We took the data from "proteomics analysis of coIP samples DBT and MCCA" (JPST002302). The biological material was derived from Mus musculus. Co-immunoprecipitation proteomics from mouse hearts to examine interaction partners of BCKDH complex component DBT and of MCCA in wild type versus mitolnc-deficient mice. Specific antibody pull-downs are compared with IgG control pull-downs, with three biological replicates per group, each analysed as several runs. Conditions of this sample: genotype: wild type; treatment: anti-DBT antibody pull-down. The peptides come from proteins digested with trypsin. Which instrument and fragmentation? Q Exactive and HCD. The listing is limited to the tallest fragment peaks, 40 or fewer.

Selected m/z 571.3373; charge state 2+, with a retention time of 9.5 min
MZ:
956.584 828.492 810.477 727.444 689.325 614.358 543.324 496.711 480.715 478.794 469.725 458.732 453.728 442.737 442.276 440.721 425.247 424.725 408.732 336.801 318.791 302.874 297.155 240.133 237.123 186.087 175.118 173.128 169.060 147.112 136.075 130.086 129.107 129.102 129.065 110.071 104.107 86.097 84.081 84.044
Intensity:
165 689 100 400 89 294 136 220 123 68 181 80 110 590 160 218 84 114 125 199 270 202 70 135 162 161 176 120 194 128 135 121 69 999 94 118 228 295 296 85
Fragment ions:
| m/z | ion |
|---|---|
| 175.118 | y1 |
| 442.276 | y4 |
| 543.324 | y5 |
| 614.358 | y6 |
| 727.444 | y7 |
| 828.492 | y8 |
| 956.584 | y9 |
| 478.794 | y9²⁺ |
| 186.087 | b2 |
| 425.247 | y4-NH3 |
| 810.477 | y8-H2O |
| 169.060 | b2-NH3 |
| 297.155 | b3-NH3 |
| 84.044 | immonium Q-NH3 |
| 84.081 | immonium K-NH3 |
| 86.097 | immonium L/I |
Sequence: GQKTLATPAVR, almost certain, 99%
Modified residues: none
Molecular formula: C49H88N16O15
Protein match: Lipoamide acyltransferase component of branched-chain alpha-keto acid dehydrogenase complex, mitochondrial (Dbt, P53395)
Residues: 168-178
Measured neutral mass: 1140.660 Da